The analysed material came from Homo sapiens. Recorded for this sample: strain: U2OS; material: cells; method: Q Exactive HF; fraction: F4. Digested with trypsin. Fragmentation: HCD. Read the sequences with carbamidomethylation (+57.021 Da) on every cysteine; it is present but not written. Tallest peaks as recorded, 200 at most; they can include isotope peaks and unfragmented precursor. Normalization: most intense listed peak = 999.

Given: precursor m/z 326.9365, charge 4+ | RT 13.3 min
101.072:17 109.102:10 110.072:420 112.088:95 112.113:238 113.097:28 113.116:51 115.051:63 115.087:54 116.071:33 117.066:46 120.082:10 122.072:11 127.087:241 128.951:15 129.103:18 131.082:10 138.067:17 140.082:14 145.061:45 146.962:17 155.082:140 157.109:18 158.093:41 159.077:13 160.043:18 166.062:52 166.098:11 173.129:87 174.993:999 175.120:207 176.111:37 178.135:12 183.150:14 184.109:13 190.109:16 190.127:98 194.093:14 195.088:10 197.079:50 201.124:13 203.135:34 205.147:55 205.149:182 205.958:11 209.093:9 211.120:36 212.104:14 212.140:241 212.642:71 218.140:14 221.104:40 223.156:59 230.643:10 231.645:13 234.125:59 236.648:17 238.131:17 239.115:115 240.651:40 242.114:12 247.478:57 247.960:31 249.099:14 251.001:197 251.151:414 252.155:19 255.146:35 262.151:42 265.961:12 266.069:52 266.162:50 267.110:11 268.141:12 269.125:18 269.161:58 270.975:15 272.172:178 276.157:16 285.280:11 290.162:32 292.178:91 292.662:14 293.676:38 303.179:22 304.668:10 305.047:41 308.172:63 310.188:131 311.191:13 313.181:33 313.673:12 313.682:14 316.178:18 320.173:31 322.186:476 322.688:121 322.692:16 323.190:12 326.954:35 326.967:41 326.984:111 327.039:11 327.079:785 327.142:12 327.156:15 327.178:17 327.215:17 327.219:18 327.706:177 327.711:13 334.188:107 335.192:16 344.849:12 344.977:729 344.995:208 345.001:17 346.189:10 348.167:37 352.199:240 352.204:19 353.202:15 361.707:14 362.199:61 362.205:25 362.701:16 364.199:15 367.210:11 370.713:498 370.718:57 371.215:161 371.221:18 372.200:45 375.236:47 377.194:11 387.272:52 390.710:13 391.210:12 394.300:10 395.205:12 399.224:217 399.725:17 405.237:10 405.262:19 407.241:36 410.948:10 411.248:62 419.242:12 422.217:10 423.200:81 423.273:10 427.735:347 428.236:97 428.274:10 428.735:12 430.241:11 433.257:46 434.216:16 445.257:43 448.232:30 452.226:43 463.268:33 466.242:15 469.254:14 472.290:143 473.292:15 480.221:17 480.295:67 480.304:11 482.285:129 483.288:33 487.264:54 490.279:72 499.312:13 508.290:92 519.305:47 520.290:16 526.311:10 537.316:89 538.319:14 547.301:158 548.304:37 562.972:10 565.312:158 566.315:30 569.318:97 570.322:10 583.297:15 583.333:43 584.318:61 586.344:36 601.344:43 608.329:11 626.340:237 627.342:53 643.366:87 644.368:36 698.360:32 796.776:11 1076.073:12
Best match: LHTVGGPGSARPR
How sure: 0.99
Mods: none | Precursor error: +4.6 ppm | Matched intensity: 48% | From protein: Protein capicua homolog (CIC, Q96RK0) | Location: 1250-1262 | Protein's organism: Homo sapiens
Fragment assignments: 110.072 (imm(H)) | 112.088 (imm(R-NH3)) | 115.051 (int(GG)) | 117.066 (int(GS-CO)) | 127.087 (int(GP-CO)) | 131.082 (int(SA-CO)) | 145.061 (int(GS)) | 155.082 (int(GP)) | 157.109 (y1-H2O) | 158.093 (y1-NH3) | 159.077 (int(SA)) | 173.129 (int(TV-CO)) | 175.120 (y1) | 201.124 (int(TV)) | 211.120 (int(HT-CO)) | 212.104 (int(GGP)) | 221.104 (int(HT-H2O)) | 223.156 (a2) | 239.115 (int(HT)) | 242.114 (int(PGS)) | 247.478 (y7^3+) | 251.151 (b2) | 252.155 (b2 13C) | 255.146 (y2-NH3) | 269.125 (int(GGPG)) | 272.172 (y2) | 293.676 (y5^2+) | 313.181 (y6-H2O^2+) | 313.673 (y6-NH3^2+) | 313.682 (y6-H2O^2+ 13C) | 322.186 (y6^2+) | 322.688 (y6^2+ 13C) | 323.190 (y6^2+ 13C2) | 334.188 (b3-H2O) | 335.192 (b3-H2O 13C) | 352.199 (b3) | 353.202 (b3 13C) | 361.707 (y7-H2O^2+) | 362.199 (y7-NH3^2+) | 362.701 (y7-NH3^2+ 13C) | 370.713 (y7^2+) | 371.215 (y7^2+ 13C) | 372.200 (int(GSAR)) | 390.710 (y8-NH3^2+) | 391.210 (y8-NH3^2+ 13C) | 395.205 (int(HTVG)) | 399.224 (y8^2+) | 399.725 (y8^2+ 13C) | 411.248 (y3-NH3) | 427.735 (y9^2+) | 428.236 (y9^2+ 13C) | 428.274 (y3) | 428.735 (y9^2+ 13C2) | 433.257 (b4-H2O) | 469.254 (int(PGSAR)) | 480.295 (a5) | 482.285 (y4-NH3) | 483.288 (y4-NH3 13C) | 490.279 (b5-H2O) | 499.312 (y4) | 508.290 (b5) | 537.316 (a6) | 538.319 (a6 13C) | 547.301 (b6-H2O) | 548.304 (b6-H2O 13C) | 565.312 (b6) | 566.315 (b6 13C) | 569.318 (y5-NH3) | 570.322 (y5-NH3 13C) | 586.344 (y5) | 626.340 (y6-NH3) | 627.342 (y6-NH3 13C) | 643.366 (y6) | 644.368 (y6 13C)